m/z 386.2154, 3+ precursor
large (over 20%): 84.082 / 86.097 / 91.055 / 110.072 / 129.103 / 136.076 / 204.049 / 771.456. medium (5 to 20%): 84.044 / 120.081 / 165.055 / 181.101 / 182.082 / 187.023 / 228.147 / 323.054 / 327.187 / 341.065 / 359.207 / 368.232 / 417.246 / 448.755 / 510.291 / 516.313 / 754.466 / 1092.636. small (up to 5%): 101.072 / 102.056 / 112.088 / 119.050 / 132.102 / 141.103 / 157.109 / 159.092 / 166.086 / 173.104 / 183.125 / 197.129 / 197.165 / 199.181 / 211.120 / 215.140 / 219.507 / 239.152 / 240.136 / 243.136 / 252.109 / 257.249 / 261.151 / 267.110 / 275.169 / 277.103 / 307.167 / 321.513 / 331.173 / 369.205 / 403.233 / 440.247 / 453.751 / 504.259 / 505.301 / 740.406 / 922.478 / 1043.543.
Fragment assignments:
y(1): 132.10
y(3): 417.25
y(4): 516.31
y(5)++: 327.19
y(6): 740.41
y(8)++: 505.30
b(4): 504.26
b(7)++: 448.76
y(2)-H2O: 243.14
y(7)-NH3++: 440.25
b(2)-CH4SO: 197.13
E-H2O immonium: 84.04
L/I immonium: 86.10
E immonium: 102.06
H immonium: 110.07
R-NH3 immonium: 112.09
Candidate sequences:
#1 M[+15.9949]LRSHVREL (secure)
Elemental formula: C48H85N17O14S
Calculated mass: 1155.6183 Da
Mass error: +5.3 ppm
Matched intensity: 24%
Cleavages seen: 7 of 8
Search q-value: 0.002

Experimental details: The material is from Homo sapiens. Conditions of this sample: extract: MHC class I immunoprecipitated peptides. The peptides were not produced by a protease digestion step. Instrument | orbitrap.